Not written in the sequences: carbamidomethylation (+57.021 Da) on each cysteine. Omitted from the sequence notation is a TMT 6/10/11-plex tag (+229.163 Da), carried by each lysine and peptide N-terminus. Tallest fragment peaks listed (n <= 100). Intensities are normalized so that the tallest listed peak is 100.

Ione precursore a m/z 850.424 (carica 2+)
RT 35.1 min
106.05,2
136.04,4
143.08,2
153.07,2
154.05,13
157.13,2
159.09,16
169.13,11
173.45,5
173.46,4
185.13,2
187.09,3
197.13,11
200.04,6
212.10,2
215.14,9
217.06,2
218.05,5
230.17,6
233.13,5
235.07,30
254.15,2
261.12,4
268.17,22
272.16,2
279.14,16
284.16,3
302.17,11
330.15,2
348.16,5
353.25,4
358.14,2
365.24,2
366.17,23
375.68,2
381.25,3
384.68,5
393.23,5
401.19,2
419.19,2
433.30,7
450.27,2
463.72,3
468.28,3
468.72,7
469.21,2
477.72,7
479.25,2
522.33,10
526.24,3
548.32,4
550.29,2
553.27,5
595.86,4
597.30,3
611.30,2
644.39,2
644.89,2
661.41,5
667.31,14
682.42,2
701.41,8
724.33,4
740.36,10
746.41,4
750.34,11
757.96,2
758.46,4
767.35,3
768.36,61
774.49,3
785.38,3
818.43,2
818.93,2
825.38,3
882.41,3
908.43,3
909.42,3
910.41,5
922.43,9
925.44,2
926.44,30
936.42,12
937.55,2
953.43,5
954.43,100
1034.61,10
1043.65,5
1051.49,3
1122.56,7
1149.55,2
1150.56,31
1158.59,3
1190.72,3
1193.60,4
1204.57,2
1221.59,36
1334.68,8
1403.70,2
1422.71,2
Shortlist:
#1 YCNTWPVAISM[+15.9949]L (high)
PTMs: oxidation on M11; Source protein: Sorbitol dehydrogenase (SORD, Q00796); Termini: one end was not made by the enzyme
Marked peaks: 157.13 (int(AI-28)), 159.09 (imm W), 169.13 (int(PV-28)), 185.13 (int(AI)), 197.13 (int(PV)), 215.14 (y2-64), 217.06 (int(SM[+15.9949]-18)), 230.17 (intact tag), 235.07 (int(SM[+15.9949])), 254.15 (int(AIS-18)), 261.12 (y2-18), 268.17 (int(PVA)), 272.16 (int(AIS)), 279.14 (y2), 302.17 (y3-64), 348.16 (y3-18), 365.24 (a1), 366.17 (y3), 381.25 (int(PVAI)), 393.23 (b1), 419.19 (int(AISM[+15.9949])), 468.28 (int(PVAIS)), 479.25 (y4), 550.29 (y5), 553.27 (b2), 667.31 (b3), 682.42 (y7-64), 740.36 (a4), 746.41 (y7), 750.34 (b4-18), 768.36 (b4), 818.43 (prec-64^2), 818.93 (prec-64^2+i), 926.44 (a5), 936.42 (b5-18), 954.43 (b5), 1051.49 (b6), 1122.56 (a7), 1150.56 (b7), 1193.60 (a8), 1204.57 (b8-17), 1221.59 (b8), 1334.68 (b9), 1403.70 (b10-18)

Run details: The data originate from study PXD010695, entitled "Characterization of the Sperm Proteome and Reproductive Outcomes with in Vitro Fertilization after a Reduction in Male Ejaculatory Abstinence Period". Organism: Homo sapiens. The sample: material: sperm from semen; clinical group: normal. The digesting enzyme was trypsin. How were the spectra acquired? On Orbitrap Fusion, using HCD.